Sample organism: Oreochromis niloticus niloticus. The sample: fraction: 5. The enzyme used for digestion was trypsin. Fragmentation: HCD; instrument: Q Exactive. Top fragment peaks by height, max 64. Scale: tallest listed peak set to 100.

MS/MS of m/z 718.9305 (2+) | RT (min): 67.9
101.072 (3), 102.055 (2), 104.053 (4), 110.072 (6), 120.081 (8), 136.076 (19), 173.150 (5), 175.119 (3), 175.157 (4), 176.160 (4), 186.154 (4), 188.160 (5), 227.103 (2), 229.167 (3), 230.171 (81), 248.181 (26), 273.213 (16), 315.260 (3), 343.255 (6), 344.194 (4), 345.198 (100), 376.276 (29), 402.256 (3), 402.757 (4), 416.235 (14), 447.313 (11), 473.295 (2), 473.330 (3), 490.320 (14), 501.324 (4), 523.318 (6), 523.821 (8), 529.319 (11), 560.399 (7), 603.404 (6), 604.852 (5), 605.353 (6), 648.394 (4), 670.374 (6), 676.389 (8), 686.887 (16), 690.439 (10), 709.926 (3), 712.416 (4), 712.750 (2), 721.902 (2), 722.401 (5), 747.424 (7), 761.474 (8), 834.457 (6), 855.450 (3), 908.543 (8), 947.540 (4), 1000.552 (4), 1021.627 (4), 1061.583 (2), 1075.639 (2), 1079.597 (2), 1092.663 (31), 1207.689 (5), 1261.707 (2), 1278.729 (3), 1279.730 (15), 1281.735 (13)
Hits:
1. (+229.16)-N(+0.98)ALFASLNK(+229.16): 99%
PTMs: a TMT 6/10/11-plex tag on the N-terminus, deamidation on N1 and a TMT 6/10/11-plex tag on K9; Molecular formula: C60[13C]8H111N13[15N]2O18; Monoisotopic mass: 1435.8441 Da; Intensity explained: 59%; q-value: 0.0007; Taxon: Oreochromis niloticus; Neutral mass: 1435.846 Da; Stretches of unproven order: none
Matched peaks:
101.072 3 ?
102.055 2 ?
104.053 4 ?
110.072 6 ?
120.081 8 immonium F
136.076 19 ?
173.150 5 ?
175.119 3 ?
175.157 4 ?
176.160 4 ?
186.154 4 ?
188.160 5 ?
227.103 2 ?
229.167 3 ?
230.171 81 tag ion
248.181 26 ?
273.213 16 ?
315.260 3 ?
343.255 6 ?
344.194 4 ?
345.198 100 b(1)
376.276 29 y(1)
402.256 3 ?
402.757 4 ?
416.235 14 b(2)
447.313 11 ?
473.295 2 y(2)-NH3
473.330 3 ?
490.320 14 y(2)
501.324 4 a(3)
523.318 6 ?
523.821 8 ?
529.319 11 b(3)
560.399 7 ?
603.404 6 y(3)
604.852 5 ?
605.353 6 ?
648.394 4 a(4)
670.374 6 ?
676.389 8 b(4)
686.887 16 ?
690.439 10 y(4)
709.926 3 p-H2O^2
712.416 4 ?
712.750 2 ?
721.902 2 ?
722.401 5 ?
747.424 7 b(5)
761.474 8 y(5)
834.457 6 b(6)
855.450 3 ?
908.543 8 y(6)
947.540 4 b(7)
1000.552 4 ?
1021.627 4 y(7)
1061.583 2 b(8)
1075.639 2 y(8)-NH3
1079.597 2 ?
1092.663 31 y(8)
1207.689 5 ?
1261.707 2 ?
1278.729 3 ?
1279.730 15 ?
1281.735 13 ?